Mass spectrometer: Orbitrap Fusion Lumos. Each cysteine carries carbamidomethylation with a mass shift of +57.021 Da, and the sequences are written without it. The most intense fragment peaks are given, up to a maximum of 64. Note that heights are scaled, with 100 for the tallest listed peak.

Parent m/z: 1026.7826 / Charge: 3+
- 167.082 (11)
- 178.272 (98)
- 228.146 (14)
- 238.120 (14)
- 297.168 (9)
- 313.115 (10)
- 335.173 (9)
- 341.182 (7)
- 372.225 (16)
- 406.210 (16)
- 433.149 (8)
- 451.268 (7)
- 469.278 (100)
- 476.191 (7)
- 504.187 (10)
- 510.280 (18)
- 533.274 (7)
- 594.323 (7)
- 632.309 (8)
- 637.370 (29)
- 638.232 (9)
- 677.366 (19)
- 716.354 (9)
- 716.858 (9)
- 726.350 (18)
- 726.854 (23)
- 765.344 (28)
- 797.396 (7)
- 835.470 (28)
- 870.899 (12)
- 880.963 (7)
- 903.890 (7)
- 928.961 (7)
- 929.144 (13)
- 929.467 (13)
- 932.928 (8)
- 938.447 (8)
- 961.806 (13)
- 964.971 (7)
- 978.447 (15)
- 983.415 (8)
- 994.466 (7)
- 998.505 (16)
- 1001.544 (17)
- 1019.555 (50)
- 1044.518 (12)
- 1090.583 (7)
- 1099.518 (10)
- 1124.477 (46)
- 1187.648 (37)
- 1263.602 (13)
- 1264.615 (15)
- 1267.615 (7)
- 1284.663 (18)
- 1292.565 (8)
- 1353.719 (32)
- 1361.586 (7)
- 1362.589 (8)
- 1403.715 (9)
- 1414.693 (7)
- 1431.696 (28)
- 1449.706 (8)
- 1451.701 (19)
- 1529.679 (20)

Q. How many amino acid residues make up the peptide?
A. 29 residues long.

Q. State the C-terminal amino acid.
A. Lysine [K].

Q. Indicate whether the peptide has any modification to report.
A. Yes - phosphorylation on S3, phosphorylation on S13 and phosphorylation on S17.

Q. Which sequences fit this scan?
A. RAS[+79.9663]NEKESAAPAS[+79.9663]PAPS[+79.9663]PAPSPTPAPPQK [95%]

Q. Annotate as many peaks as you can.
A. b2 (228.146), b3-98 (297.168), y3 (372.225), int. PAS[+79.9663]P (433.149), y4-18 (451.268), y4 (469.278), int. PAS[+79.9663]PA (504.187), y10^2 (510.280), y12^2 (594.323), y6 (637.370), b5 (638.232), y14-98^2 (677.366), y14^2 (726.350), y14^2+i (726.854), b15-98^2 (765.344), b7-98 (797.396), y8 (835.470), y19-98^2 (928.961), y19-98^2+i (929.467), y10-18 (1001.544), y10 (1019.555), y11 (1090.583), b10 (1124.477), y12 (1187.648), b12 (1292.565), y14-98 (1353.719), b13-98 (1361.586), b13-98+i (1362.589), y14 (1451.701), b15-98 (1529.679)

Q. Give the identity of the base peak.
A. mz=469.278; ion=y4; description=the last 4 residues (PPQK), charge 1+

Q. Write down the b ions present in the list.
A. b2, b5, b10 and b12.

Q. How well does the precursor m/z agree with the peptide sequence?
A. Computed m/z 1026.7839, giving -1.2 ppm error.

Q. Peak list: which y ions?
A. y3, y4, y6, y8, y10, y11, y12 and y14.